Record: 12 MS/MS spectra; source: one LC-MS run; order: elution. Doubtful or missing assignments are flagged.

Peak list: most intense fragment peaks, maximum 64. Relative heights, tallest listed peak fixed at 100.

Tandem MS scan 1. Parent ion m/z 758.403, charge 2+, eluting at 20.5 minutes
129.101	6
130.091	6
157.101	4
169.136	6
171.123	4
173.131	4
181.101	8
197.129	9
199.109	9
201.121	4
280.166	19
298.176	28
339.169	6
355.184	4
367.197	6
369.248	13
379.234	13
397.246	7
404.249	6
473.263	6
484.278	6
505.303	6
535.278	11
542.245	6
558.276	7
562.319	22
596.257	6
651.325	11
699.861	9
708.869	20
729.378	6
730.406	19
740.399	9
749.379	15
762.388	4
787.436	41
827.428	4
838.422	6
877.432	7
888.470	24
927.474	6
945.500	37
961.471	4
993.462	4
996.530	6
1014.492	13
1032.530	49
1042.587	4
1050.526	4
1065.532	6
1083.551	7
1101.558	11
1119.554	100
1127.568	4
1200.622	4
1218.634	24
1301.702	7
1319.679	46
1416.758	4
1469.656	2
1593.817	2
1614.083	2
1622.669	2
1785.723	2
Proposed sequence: VPTVSSGTGPAGTTGVK [firm]
PTMs: none; Calculated monoisotopic mass: 1514.7940 Da; Residues the ladder does not order: P10-A11, T14-K17
Peak labels: 129.101 [y(1)-H2O] | 169.136 [a(2)] | 197.129 [b(2)] | 199.109 [internal PT] | 201.121 [internal TV] | 280.166 [b(3)-H2O] | 298.176 [b(3)] | 369.248 [a(4)] | 379.234 [b(4)-H2O] | 397.246 [b(4)] | 404.249 [y(4)] | 484.278 [b(5)] | 505.303 [y(5)] | 562.319 [y(6)] | 699.861 [y(16)-H2O(2+)] | 708.869 [y(16)(2+)] | 729.378 [b(8)] | 730.406 [y(8)] | 787.436 [y(9)] | 888.470 [y(10)] | 927.474 [y(11)-H2O] | 945.500 [y(11)] | 1032.530 [y(12)] | 1101.558 [y(13)-H2O] | 1119.554 [y(13)] | 1200.622 [y(14)-H2O] | 1218.634 [y(14)] | 1319.679 [y(15)]

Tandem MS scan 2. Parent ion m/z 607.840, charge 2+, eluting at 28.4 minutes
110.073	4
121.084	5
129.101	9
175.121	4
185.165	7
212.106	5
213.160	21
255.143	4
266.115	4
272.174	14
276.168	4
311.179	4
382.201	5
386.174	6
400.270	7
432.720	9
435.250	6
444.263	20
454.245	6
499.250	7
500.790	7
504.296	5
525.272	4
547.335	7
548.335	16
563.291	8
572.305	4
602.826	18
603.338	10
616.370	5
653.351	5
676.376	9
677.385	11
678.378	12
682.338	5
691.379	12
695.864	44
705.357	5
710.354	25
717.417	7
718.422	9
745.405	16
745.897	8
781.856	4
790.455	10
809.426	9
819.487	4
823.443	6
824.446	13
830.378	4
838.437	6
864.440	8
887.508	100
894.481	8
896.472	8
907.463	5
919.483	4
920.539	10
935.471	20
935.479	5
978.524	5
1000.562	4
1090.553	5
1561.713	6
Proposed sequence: unidentified

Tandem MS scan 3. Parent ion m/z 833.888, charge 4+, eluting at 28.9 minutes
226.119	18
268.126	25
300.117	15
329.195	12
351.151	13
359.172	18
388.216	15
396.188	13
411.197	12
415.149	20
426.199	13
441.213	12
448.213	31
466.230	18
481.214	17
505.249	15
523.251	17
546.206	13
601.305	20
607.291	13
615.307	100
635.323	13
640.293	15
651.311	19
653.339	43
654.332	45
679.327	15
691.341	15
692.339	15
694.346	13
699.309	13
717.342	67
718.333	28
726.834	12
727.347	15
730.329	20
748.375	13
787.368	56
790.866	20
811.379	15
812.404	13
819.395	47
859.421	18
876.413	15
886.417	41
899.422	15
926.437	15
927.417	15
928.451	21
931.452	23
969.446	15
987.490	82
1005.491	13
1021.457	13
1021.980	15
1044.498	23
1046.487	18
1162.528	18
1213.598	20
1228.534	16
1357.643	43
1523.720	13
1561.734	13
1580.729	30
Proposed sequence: not identified

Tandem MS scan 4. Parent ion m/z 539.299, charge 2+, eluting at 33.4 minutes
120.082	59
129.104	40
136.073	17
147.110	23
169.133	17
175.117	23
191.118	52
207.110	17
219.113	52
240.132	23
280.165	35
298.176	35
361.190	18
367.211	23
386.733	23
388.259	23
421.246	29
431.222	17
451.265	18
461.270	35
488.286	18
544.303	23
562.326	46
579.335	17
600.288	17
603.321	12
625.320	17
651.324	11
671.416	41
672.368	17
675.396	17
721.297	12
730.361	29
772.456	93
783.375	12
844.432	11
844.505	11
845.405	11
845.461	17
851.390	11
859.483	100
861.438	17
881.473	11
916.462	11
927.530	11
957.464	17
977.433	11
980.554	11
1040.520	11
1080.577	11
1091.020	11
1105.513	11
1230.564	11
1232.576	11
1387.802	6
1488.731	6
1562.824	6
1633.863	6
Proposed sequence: AFSPISSQKL [good]
PTMs: none; Calculated monoisotopic mass: 1076.5866 Da; Residues the ladder does not order: A1-F2, Q8-L10
Peak labels: 120.082 [imm F] | 191.118 [a(2)] | 219.113 [b(2)] | 280.165 [internal SPI-H2O] | 298.176 [internal SPI] | 386.733 [y(7)(2+)] | 388.259 [y(3)] | 421.246 [y(8)-H2O(2+)] | 544.303 [y(5)-H2O] | 562.326 [y(5)] | 603.321 [b(6)] | 675.396 [y(6)] | 772.456 [y(7)] | 859.483 [y(8)]

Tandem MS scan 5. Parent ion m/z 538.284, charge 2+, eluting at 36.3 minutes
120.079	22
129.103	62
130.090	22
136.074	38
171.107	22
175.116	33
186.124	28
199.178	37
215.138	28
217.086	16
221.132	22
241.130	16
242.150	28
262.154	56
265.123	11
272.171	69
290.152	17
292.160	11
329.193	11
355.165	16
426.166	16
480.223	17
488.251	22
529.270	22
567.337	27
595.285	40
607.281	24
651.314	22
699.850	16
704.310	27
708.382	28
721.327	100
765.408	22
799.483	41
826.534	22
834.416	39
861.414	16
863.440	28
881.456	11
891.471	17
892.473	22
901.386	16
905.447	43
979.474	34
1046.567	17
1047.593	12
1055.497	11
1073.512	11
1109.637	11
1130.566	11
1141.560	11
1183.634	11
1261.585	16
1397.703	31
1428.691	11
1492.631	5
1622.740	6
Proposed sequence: GLAINMVDSR [good]
PTMs: none; Calculated monoisotopic mass: 1074.5492 Da; Residues the ladder does not order: G1-L2, M6-D8
Peak labels: 175.116 [y(1)] | 242.150 [b(3)] | 262.154 [y(2)] | 529.270 [prec-H2O(2+)] | 607.281 [y(5)] | 704.310 [y(6)-NH3] | 721.327 [y(6)] | 834.416 [y(7)] | 905.447 [y(8)]

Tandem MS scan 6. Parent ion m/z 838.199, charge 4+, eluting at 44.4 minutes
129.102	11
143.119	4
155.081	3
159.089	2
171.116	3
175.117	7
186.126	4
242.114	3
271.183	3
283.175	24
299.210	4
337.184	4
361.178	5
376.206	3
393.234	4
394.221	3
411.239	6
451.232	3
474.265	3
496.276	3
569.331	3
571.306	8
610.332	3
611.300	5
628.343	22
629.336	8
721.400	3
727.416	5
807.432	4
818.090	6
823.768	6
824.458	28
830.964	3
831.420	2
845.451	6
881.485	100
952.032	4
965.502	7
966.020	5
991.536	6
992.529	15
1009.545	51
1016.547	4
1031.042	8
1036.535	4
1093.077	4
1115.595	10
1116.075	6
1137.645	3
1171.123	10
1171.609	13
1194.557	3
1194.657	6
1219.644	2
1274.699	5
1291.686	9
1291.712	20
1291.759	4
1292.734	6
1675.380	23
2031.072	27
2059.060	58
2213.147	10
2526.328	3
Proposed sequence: unknown

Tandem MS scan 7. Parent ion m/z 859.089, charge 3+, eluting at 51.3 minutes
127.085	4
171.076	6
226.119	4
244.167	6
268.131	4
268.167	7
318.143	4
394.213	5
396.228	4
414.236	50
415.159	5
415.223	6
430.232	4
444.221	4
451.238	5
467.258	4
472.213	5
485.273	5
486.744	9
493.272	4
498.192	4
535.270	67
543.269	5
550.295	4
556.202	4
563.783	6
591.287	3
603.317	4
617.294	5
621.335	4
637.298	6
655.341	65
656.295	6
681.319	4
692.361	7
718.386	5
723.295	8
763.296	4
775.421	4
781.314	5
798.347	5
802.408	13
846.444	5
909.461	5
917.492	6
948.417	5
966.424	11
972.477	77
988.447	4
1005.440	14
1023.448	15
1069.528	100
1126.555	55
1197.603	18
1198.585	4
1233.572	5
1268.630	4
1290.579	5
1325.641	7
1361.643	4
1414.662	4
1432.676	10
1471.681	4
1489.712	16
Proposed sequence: no reliable match

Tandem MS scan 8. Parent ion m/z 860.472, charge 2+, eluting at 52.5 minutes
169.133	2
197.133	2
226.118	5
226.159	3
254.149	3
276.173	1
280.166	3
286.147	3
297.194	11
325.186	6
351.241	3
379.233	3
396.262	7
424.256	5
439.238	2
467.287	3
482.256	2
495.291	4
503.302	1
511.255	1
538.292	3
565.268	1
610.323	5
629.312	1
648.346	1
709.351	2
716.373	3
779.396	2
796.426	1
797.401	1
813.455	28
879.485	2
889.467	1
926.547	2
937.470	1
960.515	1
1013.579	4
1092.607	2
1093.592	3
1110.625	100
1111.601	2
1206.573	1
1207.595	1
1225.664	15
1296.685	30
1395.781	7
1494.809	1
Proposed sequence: KPSPEAPKQSVAPVER [good]
PTMs: none; Calculated monoisotopic mass: 1718.9315 Da; Residues the ladder does not order: S3-A6, K8-R16
Peak labels: 226.159 [b(2)] | 286.147 [y(2)-H2O] | 297.194 [internal APK] | 610.323 [b(6)] | 796.426 [y(15)(2+)] | 1013.579 [y(9)] | 1092.607 [y(10)-H2O] | 1093.592 [y(10)-NH3] | 1110.625 [y(10)] | 1494.809 [y(14)]

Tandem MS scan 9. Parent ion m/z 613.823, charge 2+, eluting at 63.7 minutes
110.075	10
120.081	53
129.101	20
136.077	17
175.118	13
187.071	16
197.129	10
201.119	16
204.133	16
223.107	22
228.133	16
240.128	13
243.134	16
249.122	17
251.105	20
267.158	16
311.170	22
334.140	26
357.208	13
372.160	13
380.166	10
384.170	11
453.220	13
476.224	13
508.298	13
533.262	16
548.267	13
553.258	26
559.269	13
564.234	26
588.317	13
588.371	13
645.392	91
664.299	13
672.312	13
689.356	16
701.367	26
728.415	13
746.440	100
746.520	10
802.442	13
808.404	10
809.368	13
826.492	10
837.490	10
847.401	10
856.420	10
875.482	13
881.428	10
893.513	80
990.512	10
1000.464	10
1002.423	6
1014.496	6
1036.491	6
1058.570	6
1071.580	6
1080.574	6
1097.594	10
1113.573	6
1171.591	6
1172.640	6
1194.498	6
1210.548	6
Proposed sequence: EGFFTGGLTLGK [firm]
PTMs: none; Calculated monoisotopic mass: 1225.6343 Da; Residues the ladder does not order: G7-L8, T9-L10, G11-K12
Peak labels: 120.081 [imm F] | 129.101 [y(1)-H2O] | 187.071 [b(2)] | 204.133 [y(2)] | 228.133 [internal GGL] | 249.122 [internal FT] | 334.140 [b(3)] | 564.234 [b(5)-H2O] | 588.371 [y(6)] | 645.392 [y(7)] | 746.440 [y(8)] | 809.368 [b(8)] | 893.513 [y(9)] | 1080.574 [y(11)-NH3] | 1097.594 [y(11)]

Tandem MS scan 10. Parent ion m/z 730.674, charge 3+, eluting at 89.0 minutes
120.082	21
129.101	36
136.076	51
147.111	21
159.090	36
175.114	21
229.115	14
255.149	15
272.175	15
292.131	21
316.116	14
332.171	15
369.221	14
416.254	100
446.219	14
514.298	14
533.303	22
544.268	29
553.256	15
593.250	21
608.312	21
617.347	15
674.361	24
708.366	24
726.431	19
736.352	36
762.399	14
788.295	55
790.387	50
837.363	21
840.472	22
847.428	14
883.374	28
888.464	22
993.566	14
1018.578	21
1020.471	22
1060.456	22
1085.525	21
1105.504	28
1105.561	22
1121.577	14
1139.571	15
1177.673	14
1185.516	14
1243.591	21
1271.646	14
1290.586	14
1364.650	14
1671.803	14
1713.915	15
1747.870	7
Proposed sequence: M[Oxidation]SSFGDFIALSDIC[Carbamidomethyl]DVPTAK [good]
PTMs: oxidation on M1 and carbamidomethylation on C14; Calculated monoisotopic mass: 2189.0021 Da; Residues the ladder does not order: M1-F7, I8-L10, S11-I13, C14-V16, P17-A19
Peak labels: 120.082 [imm F] | 129.101 [y(1)-H2O] | 147.111 [y(1)] | 416.254 [y(4)] | 544.268 [y(10)-H2O(2+)] | 553.256 [y(10)(2+)] | 788.295 [b(7)] | 790.387 [y(7)] | 883.374 [b(8)-H2O] | 1105.504 [y(10)] | 1271.646 [y(12)-H2O]

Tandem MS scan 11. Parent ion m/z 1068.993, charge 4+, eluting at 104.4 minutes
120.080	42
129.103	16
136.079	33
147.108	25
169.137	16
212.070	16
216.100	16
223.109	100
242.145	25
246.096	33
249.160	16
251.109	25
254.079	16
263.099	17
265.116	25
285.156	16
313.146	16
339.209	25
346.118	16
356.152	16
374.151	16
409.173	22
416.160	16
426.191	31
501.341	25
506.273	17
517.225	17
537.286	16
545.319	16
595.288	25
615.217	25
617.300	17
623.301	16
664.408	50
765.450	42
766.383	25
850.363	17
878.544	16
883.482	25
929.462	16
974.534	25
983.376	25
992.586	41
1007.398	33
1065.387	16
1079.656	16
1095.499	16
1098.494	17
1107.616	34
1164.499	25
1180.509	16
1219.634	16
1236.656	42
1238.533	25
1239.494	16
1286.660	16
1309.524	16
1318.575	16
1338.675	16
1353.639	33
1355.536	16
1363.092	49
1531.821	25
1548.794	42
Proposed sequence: SYFDEEMNQILKDEGDDTKGFFDPNTEDNLTYLQLK [tentative]
Peak labels: 120.080 [imm F] | 129.103 [y(1)-H2O] | 136.079 [imm Y] | 223.109 [a(2)] | 251.109 [b(2)] | 374.151 [internal MNQ] | 501.341 [y(4)] | 664.408 [y(5)] | 765.450 [y(6)] | 766.383 [y(13)-NH3(2+)] | 878.544 [y(7)] | 992.586 [y(8)] | 1107.616 [y(9)] | 1219.634 [y(10)-NH3] | 1236.656 [y(10)] | 1239.494 [b(10)-H2O] | 1363.092 [b(23)(2+)] | 1548.794 [y(13)]

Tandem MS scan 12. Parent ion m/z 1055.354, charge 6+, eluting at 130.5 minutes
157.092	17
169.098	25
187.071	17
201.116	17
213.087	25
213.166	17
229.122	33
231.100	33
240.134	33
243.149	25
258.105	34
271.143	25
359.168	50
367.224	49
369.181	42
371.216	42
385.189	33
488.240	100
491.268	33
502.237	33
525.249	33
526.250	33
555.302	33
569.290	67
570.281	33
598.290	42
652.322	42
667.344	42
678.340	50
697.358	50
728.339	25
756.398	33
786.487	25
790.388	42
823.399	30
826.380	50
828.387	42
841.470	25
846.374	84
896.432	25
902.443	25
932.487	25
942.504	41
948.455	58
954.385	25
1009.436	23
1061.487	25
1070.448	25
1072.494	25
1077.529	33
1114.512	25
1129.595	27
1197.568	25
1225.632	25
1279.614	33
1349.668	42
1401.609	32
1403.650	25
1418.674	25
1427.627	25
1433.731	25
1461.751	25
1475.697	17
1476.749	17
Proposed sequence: unassigned

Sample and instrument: The sample comes from Cyprinus carpio. Sample conditions: material: skin mucus; treatment: non-exposed control; group: non-exposed control. Proteolysis: trypsin. Mass spectrometer: TripleTOF 5600.